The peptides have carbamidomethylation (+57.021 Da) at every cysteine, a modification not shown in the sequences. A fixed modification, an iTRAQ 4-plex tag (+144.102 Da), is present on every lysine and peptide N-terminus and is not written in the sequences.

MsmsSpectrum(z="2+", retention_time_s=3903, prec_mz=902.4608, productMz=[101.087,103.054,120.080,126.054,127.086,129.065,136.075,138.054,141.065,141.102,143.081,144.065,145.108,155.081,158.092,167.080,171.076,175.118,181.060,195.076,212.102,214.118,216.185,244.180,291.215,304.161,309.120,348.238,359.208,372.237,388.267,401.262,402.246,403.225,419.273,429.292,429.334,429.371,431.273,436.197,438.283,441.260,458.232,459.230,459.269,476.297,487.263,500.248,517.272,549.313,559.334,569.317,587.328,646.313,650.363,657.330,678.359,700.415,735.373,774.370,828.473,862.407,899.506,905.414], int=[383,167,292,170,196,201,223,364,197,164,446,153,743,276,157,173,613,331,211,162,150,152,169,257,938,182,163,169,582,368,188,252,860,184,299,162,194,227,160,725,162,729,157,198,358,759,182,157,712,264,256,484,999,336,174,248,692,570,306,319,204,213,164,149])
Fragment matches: 175.118 [y(1) +R]; 304.161 [y(2) +E]; 403.225 [y(3) +V]; 517.272 [y(4) +N]; 646.313 [y(5) +E]; 774.370 [y(6) +Q]; 905.414 [y(7) +M]; 244.180 [b(1) +V]; 372.237 [b(2) +Q]; 459.269 [b(3) +S]; 587.328 [b(4) +Q]; 700.415 [b(5) +L]; 828.473 [b(6) +Q]; 899.506 [b(7) +A]; 158.092 [y(1)-NH3]; 500.248 [y(4)-NH3]; 441.260 [b(3)-H2O]; 569.317 [b(4)-H2O]; 216.185 [a(1)]; 431.273 [a(3)]; 559.334 [a(4)]; 145.108 [tag ion]
Leading candidate: VQSQLQAMQENVER
Conf.: 0.99
PTMs: only the fixed ones | Formula: C71[13C]3H126N23[15N]O26S | Calculated monoisotopic mass: 1802.9067 Da | Error: +0.2 ppm | Explained intensity: 38% | Source protein: Laminin subunit alpha-5 (LAMA5, O15230) | Organism: Homo sapiens | Order not shown by the fragments: none

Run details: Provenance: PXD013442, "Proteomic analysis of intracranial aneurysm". Organism: Homo sapiens. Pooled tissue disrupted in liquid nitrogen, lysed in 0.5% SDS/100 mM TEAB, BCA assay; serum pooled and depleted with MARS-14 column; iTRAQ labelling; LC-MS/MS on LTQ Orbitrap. Recorded for this sample: material: brain vessel tissue; groups in itraq mix: control and three intracranial aneurysm subgroups (pooled). Digestion protease: trypsin. MS instrument: LTQ Orbitrap | fragmentation: HCD.